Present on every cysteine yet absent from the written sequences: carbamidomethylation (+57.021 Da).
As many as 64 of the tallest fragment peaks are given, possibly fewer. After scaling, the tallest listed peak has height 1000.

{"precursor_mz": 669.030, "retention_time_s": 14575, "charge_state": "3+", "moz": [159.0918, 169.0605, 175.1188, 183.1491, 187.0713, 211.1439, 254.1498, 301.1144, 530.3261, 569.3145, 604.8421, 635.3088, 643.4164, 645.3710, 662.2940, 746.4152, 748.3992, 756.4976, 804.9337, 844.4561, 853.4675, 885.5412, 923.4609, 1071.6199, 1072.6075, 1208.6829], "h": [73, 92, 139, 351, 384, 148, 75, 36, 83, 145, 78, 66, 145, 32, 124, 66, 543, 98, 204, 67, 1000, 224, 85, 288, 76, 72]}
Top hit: EGIPLTADHWEILELLR
Assignment confidence: almost certain, 99%
Close rivals: nothing close
Mods: none
Formula: C92H145N23O27
Calculated mass: 2004.0680 Da
Explained intensity: 88%
Bond coverage: 11 of 16
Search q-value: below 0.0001
Protein: Sulfurtransferase (tusE, Q88FT6)
Location: 37-53
Organism: Pseudomonas putida
Neutral mass: 2004.068 Da
Residues the ladder does not order: E1-G2, T6-D8, E14-L16
Peak assignments: y1 +R (175.1188); y4 +ELL (530.3261); y5 +L (643.4164); y6 +I (756.4976); y7 +E (885.5412); y8 +W (1071.6199); y9 +H (1208.6829); y9(2+) (604.8421); y12(2+) +TAD (748.3992); y13(2+) +L (804.9337); y14(2+) +P (853.4675); y14(3+) (569.3145); b2 +EG (187.0713); y14-H2O(2+) (844.4561); b2-H2O (169.0605); IP-CO internal (183.1491); IP internal (211.1439); imm W (159.0918)

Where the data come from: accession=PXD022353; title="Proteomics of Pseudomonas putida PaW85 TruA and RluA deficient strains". Source species: Pseudomonas putida KT2440. Recorded for this sample: strain: PaW85 (KT2440 isogenic); material: whole cells; genotype: wild type; medium: M9 glucose + casamino acids; time: mid-log phase. For digestion, trypsin was used. Spectra were acquired on LTQ Orbitrap XL.